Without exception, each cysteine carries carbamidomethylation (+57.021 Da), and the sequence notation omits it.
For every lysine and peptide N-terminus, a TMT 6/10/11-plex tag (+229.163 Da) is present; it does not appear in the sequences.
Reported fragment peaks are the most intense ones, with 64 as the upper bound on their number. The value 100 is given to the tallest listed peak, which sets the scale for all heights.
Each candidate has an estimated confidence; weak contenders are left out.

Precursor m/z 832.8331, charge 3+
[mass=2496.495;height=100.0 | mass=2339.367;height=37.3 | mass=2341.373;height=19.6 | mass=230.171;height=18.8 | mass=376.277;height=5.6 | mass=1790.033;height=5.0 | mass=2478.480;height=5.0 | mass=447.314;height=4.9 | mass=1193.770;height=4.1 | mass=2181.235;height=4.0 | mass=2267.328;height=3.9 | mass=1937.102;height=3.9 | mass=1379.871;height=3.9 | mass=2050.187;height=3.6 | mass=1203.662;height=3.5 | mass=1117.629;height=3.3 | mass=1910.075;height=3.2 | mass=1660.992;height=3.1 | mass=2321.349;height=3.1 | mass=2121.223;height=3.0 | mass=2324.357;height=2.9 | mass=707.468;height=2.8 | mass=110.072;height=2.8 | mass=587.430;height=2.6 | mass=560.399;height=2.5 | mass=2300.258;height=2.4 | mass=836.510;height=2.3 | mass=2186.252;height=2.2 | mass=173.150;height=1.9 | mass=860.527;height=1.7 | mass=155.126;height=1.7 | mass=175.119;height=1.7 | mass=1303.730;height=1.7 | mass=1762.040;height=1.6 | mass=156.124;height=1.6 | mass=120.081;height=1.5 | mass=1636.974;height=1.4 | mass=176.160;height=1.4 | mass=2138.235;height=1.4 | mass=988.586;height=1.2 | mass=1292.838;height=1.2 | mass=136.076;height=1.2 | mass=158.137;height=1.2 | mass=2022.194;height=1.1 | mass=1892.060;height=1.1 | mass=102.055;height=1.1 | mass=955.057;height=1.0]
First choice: KGSEQESVKEFLAK
Confidence: near certain, 99%
Formula: C101[13C]16H194N22[15N]4O32
Monoisotopic mass: 2495.4771 Da
Explained intensity: 65%
Backbone bonds with an ion: 11 of 13
Source protein: cAMP-dependent protein kinase catalytic subunit alpha (PRKACA, P17612)
Position in protein: 9-22
Taxon: Homo sapiens
Observed mass: 2495.477 Da
Order taken from the database: G2-E4
Peak labels: parent (2496.495) | tag ion (230.171) | y(1) (376.277) | b(10) (1790.033) | y(2) (447.314) | y(6) (1193.770) | b(11) (1937.102) | y(8) (1379.871) | b(12) (2050.187) | b(6) (1117.629) | y(13) (1910.075) | b(9) (1660.992) | b(13) (2121.223) | y(4) (707.468) | b(1) (587.430) | y(3) (560.399) | y(5) (836.510) | b(4) (860.527) | b(8) (1303.730) | a(10) (1762.040) | immonium F (120.081) | y(10) (1636.974) | b(5) (988.586) | y(7) (1292.838) | a(12) (2022.194) | y(13)-18 (1892.060) | immonium E (102.055)

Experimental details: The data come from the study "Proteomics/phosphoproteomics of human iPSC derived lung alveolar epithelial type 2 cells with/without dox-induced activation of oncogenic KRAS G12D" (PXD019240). Sampled organism(s): Homo sapiens. For digestion, trypsin was used. For these measurements the instrument was Q Exactive HF-X. These are deconvoluted peaks, so an ion of higher charge, the precursor included, can appear at its 1+ m/z.